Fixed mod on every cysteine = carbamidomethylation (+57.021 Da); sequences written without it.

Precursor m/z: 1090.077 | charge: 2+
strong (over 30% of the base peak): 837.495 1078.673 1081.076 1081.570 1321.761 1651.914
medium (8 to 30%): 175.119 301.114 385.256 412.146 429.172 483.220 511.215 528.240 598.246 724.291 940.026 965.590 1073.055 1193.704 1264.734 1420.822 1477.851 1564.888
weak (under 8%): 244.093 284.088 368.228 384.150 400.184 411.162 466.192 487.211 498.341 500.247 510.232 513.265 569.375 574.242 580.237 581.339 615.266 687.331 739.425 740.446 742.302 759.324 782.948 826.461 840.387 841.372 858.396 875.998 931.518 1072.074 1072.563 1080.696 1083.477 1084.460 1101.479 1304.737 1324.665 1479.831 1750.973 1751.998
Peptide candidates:
1) QGDQVSSGVGADIKPGNALPLR (confidence 99%)
Modified residues: none | Monoisotopic mass: 2178.1393 Da | Bonds covered: 17 of 21 | Taxon: Frankia alni | Neutral mass: 2178.139 Da | Order not shown by the fragments: Q1-D3, G16-N17, P20-L21
Fragment ions:
y1	175.12
y3	385.26
y4	498.34
y5	569.38
y7	740.45
y8	837.50
y9	965.59
y10	1078.67
y11	1193.70
y12	1264.73
y13	1321.76
y14	1420.82
y15	1477.85
y15²⁺	739.43
y16	1564.89
y16²⁺	782.95
y17	1651.91
y17²⁺	826.46
y18	1750.97
y18²⁺	876.00
y19²⁺	940.03
b3	301.11
b4	429.17
b5	528.24
b8	759.32
b9	858.40
b12	1101.48
y3-NH3	368.23
y13-NH3	1304.74
y19-NH3²⁺	931.52
b3-NH3	284.09
b4-H2O	411.16
b4-NH3	412.15
b5-H2O	510.23
b5-NH3	511.22
b6-NH3	598.25
b8-NH3	742.30
b9-H2O	840.39
b9-NH3	841.37
b12-H2O	1083.48
b12-NH3	1084.46
b14-H2O	1324.67
a5	500.25
precursor-H2O²⁺	1081.08
precursor-NH3²⁺	1081.57
int(DQ)	244.09
int(GDQV)	400.18

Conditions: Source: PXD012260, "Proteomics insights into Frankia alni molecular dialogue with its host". The sample is from Frankia alni ACN14a. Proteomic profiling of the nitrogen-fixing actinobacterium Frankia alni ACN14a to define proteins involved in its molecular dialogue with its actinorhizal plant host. Proteins were subjected to digestion with trypsin. Recorded on Q Exactive.